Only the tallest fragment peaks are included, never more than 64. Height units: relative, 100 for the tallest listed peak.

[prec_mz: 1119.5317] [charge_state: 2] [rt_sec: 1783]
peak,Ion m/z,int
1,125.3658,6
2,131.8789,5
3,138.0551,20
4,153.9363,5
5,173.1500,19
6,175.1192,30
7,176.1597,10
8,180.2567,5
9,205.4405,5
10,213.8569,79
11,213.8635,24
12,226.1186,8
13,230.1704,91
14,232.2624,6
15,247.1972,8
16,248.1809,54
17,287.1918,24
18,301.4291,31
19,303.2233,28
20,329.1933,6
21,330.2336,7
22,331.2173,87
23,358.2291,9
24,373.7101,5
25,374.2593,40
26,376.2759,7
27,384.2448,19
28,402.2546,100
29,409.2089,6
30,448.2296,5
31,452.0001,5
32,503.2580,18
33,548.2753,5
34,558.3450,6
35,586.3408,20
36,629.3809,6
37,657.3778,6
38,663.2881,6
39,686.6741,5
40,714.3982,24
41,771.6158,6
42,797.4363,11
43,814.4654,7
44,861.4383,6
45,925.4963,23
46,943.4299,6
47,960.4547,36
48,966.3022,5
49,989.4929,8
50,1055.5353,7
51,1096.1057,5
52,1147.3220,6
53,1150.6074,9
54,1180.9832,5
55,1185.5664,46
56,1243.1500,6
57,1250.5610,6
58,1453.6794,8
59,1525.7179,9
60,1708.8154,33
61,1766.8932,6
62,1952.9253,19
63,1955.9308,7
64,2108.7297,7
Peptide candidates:
  (tmt)-TAPSAGM(ox)QPQPSLC(cam)SSAM(ox)R (confidence 0.90)
Modifications: a TMT 6/10/11-plex tag on the N-terminus, oxidation on M7, carbamidomethylation on C14 and oxidation on M18; Elemental formula: C87[13C]4H153N26[15N]O32S3; Error: +2.1 ppm; Bonds covered: 8 of 18; Order taken from the database: P3-S4, P9-M18
Assigned peaks: 175.1192: y(1), 230.1704: tag ion, 303.2233: a(1), 329.1933: y(3)-CH4SO, 331.2173: b(1), 374.2593: a(2), 384.2448: b(2)-H2O, 402.2546: b(2), 503.2580: y(5)-CH4SO, 558.3450: a(4), 586.3408: b(4), 629.3809: a(5), 657.3778: b(5), 663.2881: y(6)-CH4SO, 714.3982: b(6), 797.4363: b(7)-CH4SO, 861.4383: b(7), 925.4963: b(8)-CH4SO, 960.4547: y(9)-CH4SO, 989.4929: b(8), 1150.6074: b(10)-CH4SO, 1185.5664: y(11)-CH4SO

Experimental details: Taxonomy: Mus musculus. Conditions of this sample: run type: fraction series; material: hippocampus; time: 12 months of age; extract: RIPA-insoluble fraction (8 M urea, 2% SDS); tmt mix: wild type and N40K transgenic; fraction: 34. Protease for the digest: trypsin. Instrument and fragmentation method: Q Exactive HF, HCD.